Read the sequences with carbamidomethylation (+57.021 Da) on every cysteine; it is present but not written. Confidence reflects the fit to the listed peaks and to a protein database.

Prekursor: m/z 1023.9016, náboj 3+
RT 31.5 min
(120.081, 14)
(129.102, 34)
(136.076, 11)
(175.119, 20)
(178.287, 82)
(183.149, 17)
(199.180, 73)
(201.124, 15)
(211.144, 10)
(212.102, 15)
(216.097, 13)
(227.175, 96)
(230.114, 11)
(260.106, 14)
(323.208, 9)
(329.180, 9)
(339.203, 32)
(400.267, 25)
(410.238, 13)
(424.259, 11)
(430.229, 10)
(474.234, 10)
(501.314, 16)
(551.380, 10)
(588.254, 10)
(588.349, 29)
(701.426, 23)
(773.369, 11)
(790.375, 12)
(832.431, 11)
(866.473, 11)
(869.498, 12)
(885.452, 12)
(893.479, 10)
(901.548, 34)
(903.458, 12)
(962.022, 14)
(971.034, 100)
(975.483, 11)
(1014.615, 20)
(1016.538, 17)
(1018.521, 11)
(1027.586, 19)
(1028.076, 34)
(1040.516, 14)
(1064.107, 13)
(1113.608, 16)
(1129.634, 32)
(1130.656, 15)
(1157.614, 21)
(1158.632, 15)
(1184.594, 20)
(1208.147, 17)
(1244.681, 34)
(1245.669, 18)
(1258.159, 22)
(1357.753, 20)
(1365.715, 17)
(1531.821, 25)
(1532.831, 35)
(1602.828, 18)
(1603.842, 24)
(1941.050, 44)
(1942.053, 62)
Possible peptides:
* ILLSQTTGMAIPLQASSLDDISLLSTPKR (0.99)
Error: +1.2 ppm; Matched intensity: 64%; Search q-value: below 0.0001; Species: Mus musculus; Precursor neutral mass: 3068.683 Da; Residues whose order the peaks leave open: S4-Q5, T6-A10, P12-A15, S22-L23, P27-K28
Assignments: 971.034: y18²⁺ | 227.175: b2 | 199.180: a2 | 1942.053: b19 13C | 1941.050: b19 | 1532.831: y14 13C | 1244.681: y11 | 901.548: y8 | 339.203: int(PLQ) | 1129.634: b11 | 588.349: y5 | 400.267: y3 | 1531.821: y14 | 701.426: y6 | 1258.159: y24²⁺ | 175.119: y1 | 1357.753: y12 | 1014.615: y9 | 1027.586: y19²⁺ | 1365.715: y26²⁺ | 1016.538: b10 | 183.149: int(IP-CO) | 501.314: y4 | 212.102: int(QT-H2O) | 201.124: int(LS) | 962.022: y18-H2O²⁺ | 260.106: int(GMA) | 410.238: int(PLQA) | 216.097: int(SQ) | 230.114: int(QT) | 211.144: int(IP) | 430.229: int(LSQT) | 329.180: int(LSQ)

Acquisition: Organism(s): Mus musculus. Sample conditions: material: chromatoid body from testis; genotype: control (Smg6 floxed, Ngn3-Cre negative); extract: DDX4 immunoprecipitation (chromatoid body isolation). Proteolytic enzyme: trypsin. These are HCD spectra acquired on LTQ Orbitrap Elite.